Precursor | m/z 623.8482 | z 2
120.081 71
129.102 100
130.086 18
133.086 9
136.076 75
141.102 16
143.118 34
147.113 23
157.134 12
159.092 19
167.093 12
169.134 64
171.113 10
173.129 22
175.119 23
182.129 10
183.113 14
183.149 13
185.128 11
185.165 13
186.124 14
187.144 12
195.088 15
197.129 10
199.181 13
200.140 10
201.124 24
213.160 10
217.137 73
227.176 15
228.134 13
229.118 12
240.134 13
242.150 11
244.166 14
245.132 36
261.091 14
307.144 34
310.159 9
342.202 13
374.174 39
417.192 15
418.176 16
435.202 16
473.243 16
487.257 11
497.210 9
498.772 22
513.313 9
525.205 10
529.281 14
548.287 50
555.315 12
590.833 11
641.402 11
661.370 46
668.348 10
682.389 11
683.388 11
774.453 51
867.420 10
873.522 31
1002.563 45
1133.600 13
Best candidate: LMEVIILQC(cam)K, 0.99
PTMs: carbamidomethylation on C9; Cleavages seen: 9 of 9; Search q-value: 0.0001; Species: Drosophila melanogaster; Neutral mass: 1245.682 Da
Fragment annotation:
129.102  y1-H2O
130.086  y1-NH3
147.113  y1
217.137  a2
245.132  b2
307.144  y2
342.202  internal-EVI
374.174  b3
417.192  y3-H2O
418.176  y3-NH3
435.202  y3
473.243  b4
548.287  y4
661.370  y5
774.453  y6
873.522  y7
1002.563  y8
1133.600  y9

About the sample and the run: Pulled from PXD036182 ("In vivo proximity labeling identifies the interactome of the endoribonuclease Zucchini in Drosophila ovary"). Organism(s): Drosophila melanogaster. The sample: material: ovary; genotype: transgenic Zucchini-TurboID; treatment: bait: Zucchini-TurboID; extract: streptavidin-enriched biotinylated peptides. Cleaved with trypsin. Acquisition details: instrument Orbitrap Eclipse, fragmentation HCD.